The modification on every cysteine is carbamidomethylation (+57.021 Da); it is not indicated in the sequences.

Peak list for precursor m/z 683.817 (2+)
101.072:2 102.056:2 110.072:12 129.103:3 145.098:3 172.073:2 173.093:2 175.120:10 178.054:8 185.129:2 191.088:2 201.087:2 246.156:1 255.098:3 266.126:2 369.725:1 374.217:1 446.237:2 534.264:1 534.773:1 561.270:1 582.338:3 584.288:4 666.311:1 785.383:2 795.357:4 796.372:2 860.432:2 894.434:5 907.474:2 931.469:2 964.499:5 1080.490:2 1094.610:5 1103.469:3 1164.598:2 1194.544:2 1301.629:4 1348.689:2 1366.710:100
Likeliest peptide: TANGEVSFDAEAR (confidence 99%)
Mods: none | Molecular formula: C56H87N17O23 | Bonds covered: 7 of 12 | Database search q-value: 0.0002 | Protein's organism: Streptomyces rimosus | Observed mass: 1365.619 Da | Order taken from the database: T1-A2, G4-E5, V6-F8, A10-E11
Peak identities:
- immonium E, 102.056
- a(2), 145.098
- b(2), 173.093
- y(1), 175.120
- y(2), 246.156
- y(4), 446.237
- y(5), 561.270
- y(8), 894.434
- y(10), 1080.490
- b(11)-H2O, 1103.469
- y(11), 1194.544

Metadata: Sample organism: Streptomyces rimosus subsp. rimosus. Sample conditions: material: cells. Enzyme used for proteolysis: trypsin. MS used: Q Exactive HF. Processing: isotope clusters collapsed and converted to charge 1; other peaks left as measured.